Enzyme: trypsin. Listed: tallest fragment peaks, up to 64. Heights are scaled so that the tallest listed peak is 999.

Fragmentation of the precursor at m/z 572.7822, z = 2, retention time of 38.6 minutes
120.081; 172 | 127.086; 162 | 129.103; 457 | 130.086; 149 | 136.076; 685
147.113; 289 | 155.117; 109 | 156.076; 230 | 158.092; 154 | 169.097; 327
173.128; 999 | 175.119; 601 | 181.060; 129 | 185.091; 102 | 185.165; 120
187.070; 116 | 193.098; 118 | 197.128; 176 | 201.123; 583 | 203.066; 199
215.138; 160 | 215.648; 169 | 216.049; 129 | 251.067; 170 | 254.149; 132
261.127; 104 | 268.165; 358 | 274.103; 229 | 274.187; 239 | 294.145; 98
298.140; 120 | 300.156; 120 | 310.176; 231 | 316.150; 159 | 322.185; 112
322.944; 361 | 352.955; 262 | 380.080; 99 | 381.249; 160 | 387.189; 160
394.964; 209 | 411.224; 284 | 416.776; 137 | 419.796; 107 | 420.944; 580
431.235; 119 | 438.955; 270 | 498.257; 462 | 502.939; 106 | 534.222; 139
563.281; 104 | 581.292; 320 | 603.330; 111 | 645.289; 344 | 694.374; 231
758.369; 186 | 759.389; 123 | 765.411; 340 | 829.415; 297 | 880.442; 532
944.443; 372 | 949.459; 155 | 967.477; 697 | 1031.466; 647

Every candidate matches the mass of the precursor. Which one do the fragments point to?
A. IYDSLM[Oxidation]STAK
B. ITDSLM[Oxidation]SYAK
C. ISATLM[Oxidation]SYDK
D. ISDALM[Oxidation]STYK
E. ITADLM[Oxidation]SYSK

D, i.e. ISDALM[Oxidation]STYK.

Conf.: 99%
Identified fragments: 129.103 (y(1)-H2O), 130.086 (y(1)-NH3), 136.076 (immonium Y), 147.113 (y(1)), 173.128 (a(2)), 201.123 (b(2)), 274.103 (int SDA), 298.140 (b(3)-H2O), 300.156 (int DAL), 310.176 (y(2)), 316.150 (b(3)), 387.189 (b(4)), 411.224 (y(3)), 498.257 (y(4)), 581.292 (y(5)-CH4SO), 645.289 (y(5)), 694.374 (y(6)-CH4SO), 758.369 (y(6)), 765.411 (y(7)-CH4SO), 829.415 (y(7)), 880.442 (y(8)-CH4SO), 944.443 (y(8)), 967.477 (y(9)-CH4SO), 1031.466 (y(9))